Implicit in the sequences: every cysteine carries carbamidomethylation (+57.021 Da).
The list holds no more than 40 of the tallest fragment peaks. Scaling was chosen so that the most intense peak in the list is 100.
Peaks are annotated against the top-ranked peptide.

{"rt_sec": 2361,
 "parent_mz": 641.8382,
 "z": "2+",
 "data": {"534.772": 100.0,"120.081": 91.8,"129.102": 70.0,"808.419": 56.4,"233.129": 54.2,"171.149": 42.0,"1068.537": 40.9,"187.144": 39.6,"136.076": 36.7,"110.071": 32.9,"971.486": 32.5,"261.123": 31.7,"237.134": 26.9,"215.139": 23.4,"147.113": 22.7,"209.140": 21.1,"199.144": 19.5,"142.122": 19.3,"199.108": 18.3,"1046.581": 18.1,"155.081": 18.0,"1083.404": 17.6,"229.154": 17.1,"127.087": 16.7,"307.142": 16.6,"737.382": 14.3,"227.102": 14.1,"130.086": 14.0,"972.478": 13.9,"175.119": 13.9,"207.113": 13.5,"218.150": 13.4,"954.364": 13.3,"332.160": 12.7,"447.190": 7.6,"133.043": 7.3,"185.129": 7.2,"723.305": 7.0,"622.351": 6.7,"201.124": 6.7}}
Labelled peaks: 147.113 (y1), 218.150 (y2), 622.351 (y5), 737.382 (y6), 808.419 (y7), 971.486 (y8), 1068.537 (y9), 534.772 (y9(2+)), 215.139 (b2), 129.102 (y1-H2O), 130.086 (y1-NH3), 201.124 (y2-NH3), 187.144 (a2), 199.108 (internal TP), 233.129 (internal PY-CO), 261.123 (internal PY), 332.160 (internal PYA), 447.190 (internal PYAD), 120.081 (F immonium), 136.076 (Y immonium)
Peptide call: LTPYADEFKAK (confidence 99%)
Elemental formula: C60H91N13O18; Theoretical neutral mass: 1281.6605 Da; Precursor error: +1.0 ppm; Bond coverage: 7 of 10; Protein match: Apolipoprotein A-IV (APOA4, M3W955); Taxon: Felis catus; Precursor neutral mass: 1281.662 Da

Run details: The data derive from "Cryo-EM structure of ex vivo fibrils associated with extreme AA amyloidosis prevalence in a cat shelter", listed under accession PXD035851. The sample is from Felis catus. Experimental condition: strain: domestic short hair; material: kidney; health: AA amyloidosis with renal failure; setting: animal shelter. Enzymatic digestion was performed using trypsin. Run on Q Exactive, fragmented with HCD.